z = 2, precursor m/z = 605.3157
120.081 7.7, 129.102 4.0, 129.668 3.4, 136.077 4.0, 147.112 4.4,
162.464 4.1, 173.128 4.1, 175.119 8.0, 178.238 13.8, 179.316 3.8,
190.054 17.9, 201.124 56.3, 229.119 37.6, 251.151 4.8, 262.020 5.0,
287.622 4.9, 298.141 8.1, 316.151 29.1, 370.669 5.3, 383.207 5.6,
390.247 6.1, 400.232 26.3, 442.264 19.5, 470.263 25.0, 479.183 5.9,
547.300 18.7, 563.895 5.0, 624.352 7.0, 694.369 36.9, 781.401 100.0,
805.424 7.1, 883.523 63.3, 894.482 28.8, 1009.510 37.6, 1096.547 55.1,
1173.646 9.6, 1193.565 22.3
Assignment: ISDLSFFPQR, almost certain, 99%
Modified residues: none
Precursor mass error: -1.8 ppm
Intensity explained: 65%
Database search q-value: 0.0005
Observed mass: 1208.617 Da
What each peak is:
175.119 → y1
400.232 → y3
547.300 → y4
694.369 → y5
781.401 → y6
894.482 → y7
1009.510 → y8
1096.547 → y9
201.124 → b2
316.151 → b3
383.207 → y3-NH3
298.141 → b3-H2O
173.128 → a2
229.119 → internal DL
120.081 → imm(F)

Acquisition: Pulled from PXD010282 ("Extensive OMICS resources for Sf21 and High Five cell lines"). The study's record names Spodoptera frugiperda and Trichoplusia ni. Recorded for this sample: strain: High Five; material: cells; extract: tryptic peptides, high pH reversed-phase prefractionated; method: MaxQuant Andromeda peak list, HCD FTMS. Proteolysis: trypsin. Processing: isotope clusters collapsed and converted to charge 1; other peaks left as measured.